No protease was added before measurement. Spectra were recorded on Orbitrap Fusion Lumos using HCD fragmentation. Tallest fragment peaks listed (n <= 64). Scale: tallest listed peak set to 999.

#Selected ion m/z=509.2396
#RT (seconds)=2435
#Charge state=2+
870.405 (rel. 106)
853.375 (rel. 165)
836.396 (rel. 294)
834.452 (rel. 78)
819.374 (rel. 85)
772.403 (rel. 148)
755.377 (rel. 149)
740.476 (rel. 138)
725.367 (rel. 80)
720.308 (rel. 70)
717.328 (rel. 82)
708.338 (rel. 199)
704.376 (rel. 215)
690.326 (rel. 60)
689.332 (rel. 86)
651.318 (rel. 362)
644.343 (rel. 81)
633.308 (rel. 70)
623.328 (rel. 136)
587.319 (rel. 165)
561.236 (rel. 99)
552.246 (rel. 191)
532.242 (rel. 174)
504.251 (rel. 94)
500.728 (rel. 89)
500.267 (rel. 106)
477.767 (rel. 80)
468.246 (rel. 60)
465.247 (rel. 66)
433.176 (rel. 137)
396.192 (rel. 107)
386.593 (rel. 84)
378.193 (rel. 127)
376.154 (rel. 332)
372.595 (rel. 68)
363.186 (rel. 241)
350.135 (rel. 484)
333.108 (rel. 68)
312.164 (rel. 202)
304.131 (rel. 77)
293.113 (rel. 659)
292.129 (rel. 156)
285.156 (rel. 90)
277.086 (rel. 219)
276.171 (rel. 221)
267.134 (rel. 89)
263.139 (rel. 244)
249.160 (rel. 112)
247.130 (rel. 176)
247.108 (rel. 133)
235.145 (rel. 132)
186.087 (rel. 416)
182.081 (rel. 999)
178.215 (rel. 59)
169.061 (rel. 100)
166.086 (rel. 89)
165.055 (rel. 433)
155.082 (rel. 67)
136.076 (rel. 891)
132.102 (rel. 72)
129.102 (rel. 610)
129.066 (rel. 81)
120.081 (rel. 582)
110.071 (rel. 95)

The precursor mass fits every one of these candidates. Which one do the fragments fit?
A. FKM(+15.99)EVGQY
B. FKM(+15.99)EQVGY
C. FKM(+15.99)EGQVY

Answer: A
Matched fragment ions of the b and y series: 7 for A, 5 for B and 5 for C.

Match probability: 99%
Fragment ions:
- y1 +Y, 182.08
- y7, 870.41
- b2 +FK, 276.17
- b4 +M(+15.99)E, 552.25
- b5 +V, 651.32
- b6 +G, 708.34
- b7 +Q, 836.40
- y2-H2O, 292.13
- y2-NH3, 293.11
- y3-NH3, 350.14
- y7-NH3, 853.38
- b5-CH4SO, 587.32
- b5-H2O, 633.31
- b6-CH4SO, 644.34
- b6-H2O, 690.33
- b7-CH4SO, 772.40
- b7-NH3, 819.37
- parent-NH3 2+, 500.73
- internal GQ, 186.09
- internal M(+15.99)E, 277.09
- internal VGQ, 285.16
- internal M(+15.99)EV, 376.15
- internal M(+15.99)EVG, 433.18
- internal KM(+15.99)EV, 504.25
- imm F, 120.08
- imm Y, 136.08